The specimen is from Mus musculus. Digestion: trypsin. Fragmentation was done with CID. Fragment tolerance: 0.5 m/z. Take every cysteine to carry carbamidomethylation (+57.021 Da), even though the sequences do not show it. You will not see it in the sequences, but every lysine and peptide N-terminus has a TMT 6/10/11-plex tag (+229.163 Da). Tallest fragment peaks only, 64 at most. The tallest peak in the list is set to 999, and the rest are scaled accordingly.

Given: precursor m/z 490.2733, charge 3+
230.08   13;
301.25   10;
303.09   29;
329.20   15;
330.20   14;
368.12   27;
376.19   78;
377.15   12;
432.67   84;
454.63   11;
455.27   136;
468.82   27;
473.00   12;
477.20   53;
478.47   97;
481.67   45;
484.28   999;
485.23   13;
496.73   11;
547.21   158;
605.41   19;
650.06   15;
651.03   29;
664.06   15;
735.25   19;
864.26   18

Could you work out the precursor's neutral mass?
Computed: 1467.798 Da. Method: (m/z − 1.00728) × 3.

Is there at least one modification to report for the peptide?
No, none to report.

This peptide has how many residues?
Its length is 9 residues.

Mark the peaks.
376.19 is y1 +K | 477.20 is y2 +T | 303.09 is y3++ +Q | 735.25 is b5 | 432.67 is b6++ +E | 547.21 is b8++ +QT | 484.28 is prec-H2O+++ | 377.15 is y1 13C

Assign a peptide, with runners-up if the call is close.
- AFSEAEQTK [0.99]

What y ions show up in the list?
y1, y2 and y3.

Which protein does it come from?
eIF5-mimic protein 1 (Bzw2, Q91VK1), residues 142 to 150.

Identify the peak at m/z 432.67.
m/z 432.67: b6++, the first 6 residues (AFSEAE), charge 2+.